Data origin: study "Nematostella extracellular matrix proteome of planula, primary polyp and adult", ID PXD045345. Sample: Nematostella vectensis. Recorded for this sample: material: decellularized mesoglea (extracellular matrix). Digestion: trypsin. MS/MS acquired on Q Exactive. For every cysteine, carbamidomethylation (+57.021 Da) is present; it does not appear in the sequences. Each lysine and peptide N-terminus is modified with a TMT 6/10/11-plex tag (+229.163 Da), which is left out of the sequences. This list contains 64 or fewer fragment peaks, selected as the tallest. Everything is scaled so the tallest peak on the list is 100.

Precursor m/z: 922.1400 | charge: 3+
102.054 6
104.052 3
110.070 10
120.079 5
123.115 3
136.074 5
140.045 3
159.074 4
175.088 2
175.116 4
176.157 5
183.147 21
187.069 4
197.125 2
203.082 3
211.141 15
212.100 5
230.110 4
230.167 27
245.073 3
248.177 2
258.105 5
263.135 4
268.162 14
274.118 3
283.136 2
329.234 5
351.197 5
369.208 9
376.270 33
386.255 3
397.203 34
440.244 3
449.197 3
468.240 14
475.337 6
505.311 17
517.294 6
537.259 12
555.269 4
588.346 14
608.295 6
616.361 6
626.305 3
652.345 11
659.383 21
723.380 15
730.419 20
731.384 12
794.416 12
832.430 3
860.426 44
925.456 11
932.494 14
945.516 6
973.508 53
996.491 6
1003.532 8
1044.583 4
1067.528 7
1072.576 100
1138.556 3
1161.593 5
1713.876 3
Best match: VGMVDEIVPLGEASAAAMAAM(ox)EK
How sure: good, 90%
Lower-ranked matches: n/a
Formula: C113[13C]8H204N26[15N]2O38S3 | Calculated monoisotopic mass: 2763.4263 Da | Share of listed intensity explained: 87% | Backbone bonds with an ion: 17 of 22 | Taxon: Nematostella vectensis | Residues whose order the peaks leave open: P9-S14
Explained peaks: 102.054 is E immonium; 104.052 is M immonium; 159.074 is AS internal; 175.088 is AM-CO internal; 183.147 is PL-CO internal; 187.069 is GE internal; 197.125 is VP internal; 203.082 is AM internal; 211.141 is PL internal; 212.100 is ASA-H2O internal; 230.110 is ASA internal; 230.167 is intact tag; 245.073 is DE internal; 258.105 is GEA internal; 268.162 is PLG internal; 274.118 is AAM internal; 329.234 is b1+; 376.270 is y1+; 386.255 is b2+; 397.203 is PLGE internal; 468.240 is PLGEA internal; 505.311 is y2+; 517.294 is b3+; 555.269 is PLGEAS internal; 588.346 is y3-CH4SO+; 616.361 is b4+; 652.345 is y3+; 659.383 is y4-CH4SO+; 723.380 is y4+; 730.419 is y5-CH4SO+; 731.384 is b5+; 794.416 is y5+; 832.430 is a6+; 860.426 is b6+; 925.456 is y6+; 932.494 is y7-CH4SO+; 945.516 is a7+; 973.508 is b7+; 996.491 is y7+; 1003.532 is y8-CH4SO+; 1044.583 is a8+; 1067.528 is y8+; 1072.576 is b8+; 1138.556 is y9+; 1161.593 is y10-CH4SO+